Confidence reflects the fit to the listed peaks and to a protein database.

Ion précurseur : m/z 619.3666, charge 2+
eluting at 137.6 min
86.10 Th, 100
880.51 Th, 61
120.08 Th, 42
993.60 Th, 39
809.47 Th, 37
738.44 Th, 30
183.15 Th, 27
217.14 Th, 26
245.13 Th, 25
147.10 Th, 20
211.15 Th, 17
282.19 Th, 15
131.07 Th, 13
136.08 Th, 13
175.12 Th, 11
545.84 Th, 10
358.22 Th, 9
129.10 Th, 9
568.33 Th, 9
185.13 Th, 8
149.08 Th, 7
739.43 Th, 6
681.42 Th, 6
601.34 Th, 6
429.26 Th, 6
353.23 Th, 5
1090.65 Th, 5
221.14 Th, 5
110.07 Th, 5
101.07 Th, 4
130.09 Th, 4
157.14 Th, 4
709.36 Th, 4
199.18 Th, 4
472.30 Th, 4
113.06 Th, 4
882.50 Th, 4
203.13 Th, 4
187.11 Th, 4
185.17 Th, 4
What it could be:
#1 FPLAAGIFFVR (prob. 99%)
Modifications: none
Formula: C63H92N14O12
Explained intensity: 78%
Bonds covered: 8 of 10
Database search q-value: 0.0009
Protein: Ceramide synthase 5 (CERS5, Q8N5B7)
Position in protein: 51-61
Protein's organism: Homo sapiens
Peptide ends: one end was not made by the enzyme
Matched peaks: imm. L/I = 86.10, imm. F = 120.08, y1 = 175.12, PL-CO internal = 183.15, LA internal = 185.13, PL internal = 211.15, a2 = 217.14, b2 = 245.13, PLA internal = 282.19, b3 = 358.22, b4 = 429.26, y10(2+) = 545.84, y4 = 568.33, y5 = 681.42, y6 = 738.44, y7 = 809.47, y8 = 880.51, y9 = 993.60, y10 = 1090.65

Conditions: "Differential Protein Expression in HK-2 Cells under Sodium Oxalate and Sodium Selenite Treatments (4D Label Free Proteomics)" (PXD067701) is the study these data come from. Species: Homo sapiens. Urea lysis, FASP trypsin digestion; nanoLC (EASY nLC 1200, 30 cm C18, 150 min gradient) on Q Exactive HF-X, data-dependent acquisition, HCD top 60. Sample details: strain: HK-2; material: cells; treatment: sodium oxalate. The enzyme used for digestion was trypsin. Fragmentation mode: HCD.